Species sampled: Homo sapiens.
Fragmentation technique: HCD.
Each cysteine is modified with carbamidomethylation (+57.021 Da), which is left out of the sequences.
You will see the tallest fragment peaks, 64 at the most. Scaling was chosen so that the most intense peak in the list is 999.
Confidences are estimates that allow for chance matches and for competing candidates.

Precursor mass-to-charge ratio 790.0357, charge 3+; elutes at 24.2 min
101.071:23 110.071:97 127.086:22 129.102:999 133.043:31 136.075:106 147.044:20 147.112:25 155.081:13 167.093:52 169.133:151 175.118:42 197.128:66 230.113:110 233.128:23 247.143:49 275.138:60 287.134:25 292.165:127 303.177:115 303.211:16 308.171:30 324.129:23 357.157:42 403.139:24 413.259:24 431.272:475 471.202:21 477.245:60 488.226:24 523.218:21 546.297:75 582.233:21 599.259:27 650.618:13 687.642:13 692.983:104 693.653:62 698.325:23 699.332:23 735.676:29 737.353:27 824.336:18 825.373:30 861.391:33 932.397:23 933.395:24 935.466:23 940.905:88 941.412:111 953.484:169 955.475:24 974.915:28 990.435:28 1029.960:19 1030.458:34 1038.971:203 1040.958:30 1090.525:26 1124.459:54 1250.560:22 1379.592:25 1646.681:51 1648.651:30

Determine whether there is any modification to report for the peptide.
Yes, record deamidation on N15.

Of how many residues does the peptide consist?
It has 18 residues.

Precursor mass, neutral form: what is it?
Using (m/z − 1.00728) × 3, the mass is 2367.085 Da.

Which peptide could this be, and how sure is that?
YKPVCNQVECHPYFN(+0.98)QRK
How sure: almost certain, 98%

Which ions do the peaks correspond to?
147.11  y1
303.21  y2
431.27  y3
546.30  y4
953.48  y7
477.25  y7²⁺
1090.53  y8
1250.56  y9
1379.59  y10
940.91  y14²⁺
990.44  y15²⁺
1038.97  y16²⁺
692.98  y16³⁺
735.68  y17³⁺
292.17  b2
129.10  y1-H2O
413.26  y3-H2O
932.40  y14-NH3²⁺
1029.96  y16-H2O²⁺
1030.46  y16-NH3²⁺
275.14  b2-NH3
357.16  int PVC
403.14  int CNQ
471.20  int PVCN
523.22  int PYFN(+0.98)
599.26  int PVCNQ
698.33  int PVCNQV
101.07  imm(Q)
110.07  imm(H)
133.04  imm(C(cam))
136.08  imm(Y)
941.41  y14²⁺ 13C